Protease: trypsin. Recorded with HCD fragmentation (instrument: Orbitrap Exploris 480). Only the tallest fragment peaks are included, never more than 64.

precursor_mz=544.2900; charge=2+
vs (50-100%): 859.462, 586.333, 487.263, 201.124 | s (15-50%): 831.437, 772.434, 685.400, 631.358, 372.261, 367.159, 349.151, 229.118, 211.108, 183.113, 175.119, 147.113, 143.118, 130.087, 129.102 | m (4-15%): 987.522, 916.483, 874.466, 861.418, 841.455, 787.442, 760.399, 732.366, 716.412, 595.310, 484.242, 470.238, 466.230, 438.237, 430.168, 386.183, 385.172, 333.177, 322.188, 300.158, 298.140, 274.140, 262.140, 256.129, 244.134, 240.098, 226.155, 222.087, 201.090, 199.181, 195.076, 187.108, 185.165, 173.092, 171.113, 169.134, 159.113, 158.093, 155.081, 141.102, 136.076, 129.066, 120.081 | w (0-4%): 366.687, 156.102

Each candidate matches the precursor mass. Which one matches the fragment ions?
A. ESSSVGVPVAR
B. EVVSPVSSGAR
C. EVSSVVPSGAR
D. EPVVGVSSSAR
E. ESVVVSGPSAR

Candidate C, EVSSVVPSGAR. Ion types: b and y; matched: 1 for A, 4 for B, 8 for C, 1 for D and 4 for E.

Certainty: 99%
Fragment annotation: y1 +R at 175.119 | y5 at 487.263 | y5(2+) at 244.134 | y6 +V at 586.333 | y7 +V at 685.400 | y8 +S at 772.434 | y9 +S at 859.462 | b2 +EV at 229.118 | y1-NH3 at 158.093 | y5-NH3 at 470.238 | y9-H2O at 841.455 | b2-H2O at 211.108 | b3-H2O at 298.140 | b4-H2O at 385.172 | b5-H2O at 484.242 | a2 at 201.124 | internal GA at 129.066 | internal VS-CO at 159.113 | internal VS at 187.108 | internal VSS-H2O at 256.129 | internal VSS at 274.140